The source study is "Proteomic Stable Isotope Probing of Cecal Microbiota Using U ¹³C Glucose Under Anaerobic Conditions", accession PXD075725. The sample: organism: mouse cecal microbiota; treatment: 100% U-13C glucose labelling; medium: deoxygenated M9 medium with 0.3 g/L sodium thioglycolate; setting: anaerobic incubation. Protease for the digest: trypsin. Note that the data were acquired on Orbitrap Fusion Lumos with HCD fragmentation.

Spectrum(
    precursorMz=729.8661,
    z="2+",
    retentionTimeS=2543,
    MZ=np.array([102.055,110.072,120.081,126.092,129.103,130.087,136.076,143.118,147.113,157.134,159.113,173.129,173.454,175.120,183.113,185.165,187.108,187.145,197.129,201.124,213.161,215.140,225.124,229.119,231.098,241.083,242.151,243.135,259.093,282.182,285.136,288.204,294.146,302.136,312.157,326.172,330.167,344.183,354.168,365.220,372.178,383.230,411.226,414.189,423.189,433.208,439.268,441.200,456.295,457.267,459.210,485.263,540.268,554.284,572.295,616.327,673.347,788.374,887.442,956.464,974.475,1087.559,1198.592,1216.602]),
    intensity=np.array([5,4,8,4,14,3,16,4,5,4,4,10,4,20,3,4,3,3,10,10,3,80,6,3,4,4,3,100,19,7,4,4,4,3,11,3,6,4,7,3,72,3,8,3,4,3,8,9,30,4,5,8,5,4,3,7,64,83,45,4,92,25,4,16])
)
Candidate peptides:
- LEELSVDGC[+57.0215]PALR (99%)
Modified residues: carbamidomethylation on C9
Share of listed intensity explained: 85%
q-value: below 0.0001
Measured neutral mass: 1457.718 Da
Labelled peaks: 243.135 = b2; 974.475 = y9; 788.374 = y7; 215.140 = a2; 372.178 = b3; 673.347 = y6; 887.442 = y8; 456.295 = y4; 1087.559 = y10; 175.120 = y1; 259.093 = internal EE; 1216.602 = y11; 312.157 = internal ELS-H2O; 173.129 = internal LS-CO; 201.124 = internal LS; 439.268 = y4-NH3; 485.263 = b4; 616.327 = y5; 354.168 = b3-H2O; 282.182 = internal PAL; 330.167 = internal ELS; 225.124 = b2-H2O; 102.055 = immonium E; 459.210 = internal EELS; 956.464 = y9-H2O; 457.267 = a4; 231.098 = internal EE-CO; 241.083 = internal EE-H2O; 159.113 = internal SV-CO; 288.204 = y2; 344.183 = a3; 554.284 = b5-H2O; 1198.592 = y11-H2O; 183.113 = internal LS-H2O; 187.108 = internal SV; 572.295 = b5; 302.136 = internal SVD